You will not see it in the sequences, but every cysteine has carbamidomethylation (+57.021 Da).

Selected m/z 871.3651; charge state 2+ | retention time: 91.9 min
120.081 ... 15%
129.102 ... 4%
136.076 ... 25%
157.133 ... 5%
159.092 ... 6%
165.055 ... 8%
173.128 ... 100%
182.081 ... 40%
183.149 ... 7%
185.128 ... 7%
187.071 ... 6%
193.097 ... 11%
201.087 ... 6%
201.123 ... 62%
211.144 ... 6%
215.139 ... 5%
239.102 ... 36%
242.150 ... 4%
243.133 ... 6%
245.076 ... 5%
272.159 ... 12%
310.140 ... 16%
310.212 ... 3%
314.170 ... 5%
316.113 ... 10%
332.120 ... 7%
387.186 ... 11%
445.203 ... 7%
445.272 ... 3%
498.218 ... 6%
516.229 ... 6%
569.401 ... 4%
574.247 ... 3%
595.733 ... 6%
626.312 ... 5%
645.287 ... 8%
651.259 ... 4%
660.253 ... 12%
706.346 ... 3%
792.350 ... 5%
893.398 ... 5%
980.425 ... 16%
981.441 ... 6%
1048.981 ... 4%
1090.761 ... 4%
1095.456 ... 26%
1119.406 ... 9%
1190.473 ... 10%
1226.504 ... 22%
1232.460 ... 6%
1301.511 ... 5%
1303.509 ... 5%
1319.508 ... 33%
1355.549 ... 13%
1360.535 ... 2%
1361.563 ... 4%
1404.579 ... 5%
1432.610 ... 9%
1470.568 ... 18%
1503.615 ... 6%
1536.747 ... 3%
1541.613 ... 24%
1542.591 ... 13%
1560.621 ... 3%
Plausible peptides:
1. SLADEMDSTFAELAGY with a sodium ion in place of a proton (+21.982 Da); the site is not settled, highly likely, 90%
From protein: Tropomyosin (PSYICH_LOCUS13360, A0A9P0GL25) | Residues: 269-284 | Protein's organism: Psylliodes chrysocephalus
Assigned peaks: 182.081 is y(1) +Y, 239.102 is y(2) +G, 310.140 is y(3) +A, 574.247 is y(5) +E[Cation:Na]L, 645.287 is y(6) +A, 792.350 is y(7) +F, 893.398 is y(8) +T, 980.425 is y(9) +S, 1095.456 is y(10) +D, 1226.504 is y(11) +M, 1355.549 is y(12) +E, 1470.568 is y(13) +D, 1541.613 is y(14) +A, 201.123 is b(2) +SL, 272.159 is b(3) +A, 387.186 is b(4) +D, 516.229 is b(5) +E, 1319.508 is b(12), 1432.610 is b(13) +L, 1503.615 is b(14) +A, 1560.621 is b(15) +G, 498.218 is b(5)-H2O, 1301.511 is b(12)-H2O, 173.128 is a(2), 157.133 is int(LA-CO), 185.128 is int(LA), 187.071 is int(AD), 242.150 is int(LAG), 245.076 is int(DE), 316.113 is int(ADE), 120.081 is Imm-F, 136.076 is Imm-Y

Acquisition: Organism(s): Psylliodes chrysocephalus. Experimental condition: material: whole body, adult females (pool of 4). For digestion, trypsin was used. Mass spectrometer: Q Exactive. Fragmentation method: HCD.